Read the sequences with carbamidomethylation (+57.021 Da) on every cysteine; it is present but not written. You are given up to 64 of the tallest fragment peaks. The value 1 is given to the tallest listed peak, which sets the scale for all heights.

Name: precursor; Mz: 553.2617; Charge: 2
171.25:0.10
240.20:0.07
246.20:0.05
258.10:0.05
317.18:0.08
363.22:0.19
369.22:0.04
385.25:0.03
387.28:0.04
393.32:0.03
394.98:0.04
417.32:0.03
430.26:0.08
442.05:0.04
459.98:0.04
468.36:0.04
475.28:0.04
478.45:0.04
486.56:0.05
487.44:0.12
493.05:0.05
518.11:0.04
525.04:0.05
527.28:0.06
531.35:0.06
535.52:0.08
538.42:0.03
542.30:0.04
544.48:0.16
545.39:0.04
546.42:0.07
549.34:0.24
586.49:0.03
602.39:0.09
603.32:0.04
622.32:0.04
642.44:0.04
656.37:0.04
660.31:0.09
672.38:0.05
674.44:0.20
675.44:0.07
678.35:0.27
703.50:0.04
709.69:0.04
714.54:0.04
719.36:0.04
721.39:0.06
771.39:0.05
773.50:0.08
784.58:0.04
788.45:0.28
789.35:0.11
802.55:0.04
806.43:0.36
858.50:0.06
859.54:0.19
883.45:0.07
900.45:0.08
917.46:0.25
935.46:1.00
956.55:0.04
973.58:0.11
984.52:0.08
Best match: GIEQEWSEK [confident, 99%]
PTMs: none
Elemental formula: C48H72N12O18
Mass error: +0.1 ppm
Backbone bonds with an ion: 5 of 8
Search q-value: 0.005
Peak labels:
171.25  b2
363.22  y3
531.35  y4-H2O
544.48  prec-H2O++
549.34  y4
660.31  y5-H2O
678.35  y5
788.45  y6-H2O
806.43  y6
917.46  y7-H2O
935.46  y7

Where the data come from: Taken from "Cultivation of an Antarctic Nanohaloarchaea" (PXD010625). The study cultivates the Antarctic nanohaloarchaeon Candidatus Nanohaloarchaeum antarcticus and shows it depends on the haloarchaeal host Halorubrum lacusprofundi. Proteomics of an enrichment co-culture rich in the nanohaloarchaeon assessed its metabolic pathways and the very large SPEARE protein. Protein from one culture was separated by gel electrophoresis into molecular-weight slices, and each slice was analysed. Sample conditions: run type: fraction series; organism: Candidatus Nanohaloarchaeum antarcticus with Halorubrum lacusprofundi (enrichment co-culture); material: cells (whole cell protein extract); extract: SDS-PAGE gel slice, in-gel trypsin digest; fraction: gel slice 95-175 kDa. The protease here was trypsin. The instrument was Orbitrap Fusion Lumos. The fragment scans are low resolution (about ±0.5 m/z).